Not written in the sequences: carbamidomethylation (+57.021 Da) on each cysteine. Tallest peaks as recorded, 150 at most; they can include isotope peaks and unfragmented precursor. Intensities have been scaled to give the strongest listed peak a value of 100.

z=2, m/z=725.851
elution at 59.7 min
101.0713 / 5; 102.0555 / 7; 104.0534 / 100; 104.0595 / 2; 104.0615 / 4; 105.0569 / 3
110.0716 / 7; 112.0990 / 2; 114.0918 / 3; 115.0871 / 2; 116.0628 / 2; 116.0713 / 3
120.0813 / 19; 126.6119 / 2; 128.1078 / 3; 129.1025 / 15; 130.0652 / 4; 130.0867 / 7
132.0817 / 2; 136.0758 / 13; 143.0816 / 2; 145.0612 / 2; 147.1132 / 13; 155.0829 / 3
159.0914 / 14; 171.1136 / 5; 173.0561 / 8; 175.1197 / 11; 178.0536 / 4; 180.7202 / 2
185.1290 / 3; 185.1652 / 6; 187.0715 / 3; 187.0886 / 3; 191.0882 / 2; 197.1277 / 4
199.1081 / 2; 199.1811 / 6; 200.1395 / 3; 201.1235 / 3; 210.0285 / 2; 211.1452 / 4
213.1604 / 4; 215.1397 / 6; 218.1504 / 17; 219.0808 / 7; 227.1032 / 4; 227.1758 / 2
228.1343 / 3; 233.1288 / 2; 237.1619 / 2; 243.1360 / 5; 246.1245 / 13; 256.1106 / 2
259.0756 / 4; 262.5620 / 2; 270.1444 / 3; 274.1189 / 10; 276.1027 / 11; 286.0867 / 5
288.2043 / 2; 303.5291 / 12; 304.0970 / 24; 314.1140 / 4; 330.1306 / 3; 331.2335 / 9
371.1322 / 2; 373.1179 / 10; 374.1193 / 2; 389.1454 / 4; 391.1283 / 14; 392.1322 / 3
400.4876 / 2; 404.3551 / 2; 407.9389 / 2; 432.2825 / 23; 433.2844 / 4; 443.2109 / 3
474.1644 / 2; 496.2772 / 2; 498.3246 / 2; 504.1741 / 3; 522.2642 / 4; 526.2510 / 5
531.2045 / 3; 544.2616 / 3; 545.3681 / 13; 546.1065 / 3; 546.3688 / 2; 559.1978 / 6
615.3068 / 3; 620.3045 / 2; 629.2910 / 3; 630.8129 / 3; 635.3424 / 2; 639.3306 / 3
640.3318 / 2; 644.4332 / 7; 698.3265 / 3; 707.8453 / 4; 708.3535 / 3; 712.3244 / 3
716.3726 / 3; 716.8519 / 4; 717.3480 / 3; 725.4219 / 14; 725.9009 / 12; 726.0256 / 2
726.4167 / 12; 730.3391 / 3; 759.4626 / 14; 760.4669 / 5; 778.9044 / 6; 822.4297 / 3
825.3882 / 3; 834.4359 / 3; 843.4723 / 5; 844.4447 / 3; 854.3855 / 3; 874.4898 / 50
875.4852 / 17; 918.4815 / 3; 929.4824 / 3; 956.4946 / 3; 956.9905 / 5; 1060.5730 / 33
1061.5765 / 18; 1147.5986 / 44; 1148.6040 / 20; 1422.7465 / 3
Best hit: DGMSWDDVITLAK
Match confidence: very strong
Formula: C63H99N15O22S
Explained intensity: 64%
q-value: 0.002
Source protein: Extracellular solute-binding protein (KB449_16175, A0ABT6TIH9)
Location: 195-207
Assignments:
ion	m/z
Imm-M	104.0534
y8	874.4898
y10	1147.5986
y9	1060.5730
b3	304.0970
y4	432.2825
y10 isotope	1148.6040
y9 isotope	1061.5765
y2	218.1504
y8 isotope	875.4852
y1-H2O	129.1025
y7	759.4626
b4	391.1283
Imm-W	159.0914
y1	147.1132
y5	545.3681
int SW-CO	246.1245
a3	276.1027
b4-H2O	373.1179
int SW	274.1189
y3	331.2335
b2	173.0561
y6	644.4332
y1-NH3	130.0867
int MS	219.0808
int VI-CO	185.1652
int IT	215.1397
b5-H2O	559.1978
b3-H2O	286.0867
y7 isotope	760.4669
int SWD	389.1454
y4 isotope	433.2844
int VI	213.1604
int IT-H2O	197.1277
y2-H2O	200.1395
int LA	185.1290
int DDV	330.1306
Imm-M isotope	105.0569
y2-NH3	201.1235
int SWDD	504.1741
b4 isotope	392.1322
y5 isotope	546.3688
a2	145.0612
b4-H2O isotope	374.1193
int SW-H2O	256.1106

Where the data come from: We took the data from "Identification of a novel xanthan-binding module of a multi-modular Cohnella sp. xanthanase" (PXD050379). Organism: Cohnella sp. Experimental condition: strain: 56 VKM B-36720; genome: JAZDQE000000000; material: culture supernatant (secretome); extract: in-gel tryptic digest. Digestion enzyme: trypsin. For these measurements the instrument was Q Exactive HF and fragmentation was done by HCD.